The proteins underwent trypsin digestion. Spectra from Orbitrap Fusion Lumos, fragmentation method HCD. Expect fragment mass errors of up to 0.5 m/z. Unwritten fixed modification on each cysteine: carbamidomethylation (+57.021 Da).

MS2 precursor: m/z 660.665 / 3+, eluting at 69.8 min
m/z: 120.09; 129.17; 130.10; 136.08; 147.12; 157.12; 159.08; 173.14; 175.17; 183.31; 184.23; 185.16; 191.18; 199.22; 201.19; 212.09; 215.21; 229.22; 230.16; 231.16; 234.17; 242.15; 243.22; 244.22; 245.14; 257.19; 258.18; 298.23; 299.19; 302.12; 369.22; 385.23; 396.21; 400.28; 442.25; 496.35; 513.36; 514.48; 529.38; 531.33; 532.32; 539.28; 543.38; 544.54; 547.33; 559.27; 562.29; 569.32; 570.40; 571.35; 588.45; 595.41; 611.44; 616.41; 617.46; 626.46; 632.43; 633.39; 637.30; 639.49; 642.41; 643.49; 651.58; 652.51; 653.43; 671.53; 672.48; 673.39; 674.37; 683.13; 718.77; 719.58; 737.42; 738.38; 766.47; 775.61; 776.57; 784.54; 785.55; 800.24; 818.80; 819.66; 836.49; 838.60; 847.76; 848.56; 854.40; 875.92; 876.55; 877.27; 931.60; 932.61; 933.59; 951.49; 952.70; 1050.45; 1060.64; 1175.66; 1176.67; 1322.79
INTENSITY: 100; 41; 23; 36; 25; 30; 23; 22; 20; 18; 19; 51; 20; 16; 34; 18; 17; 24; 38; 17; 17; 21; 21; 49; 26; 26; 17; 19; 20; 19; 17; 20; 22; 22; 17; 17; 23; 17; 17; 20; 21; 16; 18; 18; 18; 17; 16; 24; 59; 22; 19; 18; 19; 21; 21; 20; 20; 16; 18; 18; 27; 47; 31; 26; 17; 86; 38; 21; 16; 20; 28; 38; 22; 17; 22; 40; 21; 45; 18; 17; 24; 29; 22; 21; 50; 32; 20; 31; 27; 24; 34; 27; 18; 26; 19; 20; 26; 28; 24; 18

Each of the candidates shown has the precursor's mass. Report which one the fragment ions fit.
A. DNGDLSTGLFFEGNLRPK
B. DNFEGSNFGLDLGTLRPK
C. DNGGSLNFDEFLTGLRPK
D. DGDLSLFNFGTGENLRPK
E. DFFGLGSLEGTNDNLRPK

Choice C, DNGGSLNFDEFLTGLRPK.

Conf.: almost certain, 99%
Marked peaks: [(147.12, "y1 +K"), (244.22, "y2 +P"), (400.28, "y3 +R"), (513.36, "y4 +L"), (257.19, "y4++"), (570.40, "y5 +G"), (671.53, "y6 +T"), (784.54, "y7 +L"), (931.60, "y8 +F"), (1060.64, "y9 +E"), (1175.66, "y10 +D"), (588.45, "y10++"), (1322.79, "y11 +F"), (775.61, "y13++ +LN"), (847.76, "y15++ +GS"), (875.92, "y16++ +G"), (230.16, "b2 +DN"), (129.17, "y1-H2O"), (496.35, "y4-NH3"), (212.09, "b2-H2O"), (120.09, "F immonium"), (571.35, "y5 isotope"), (672.48, "y6 isotope"), (785.55, "y7 isotope"), (1176.67, "y10 isotope")]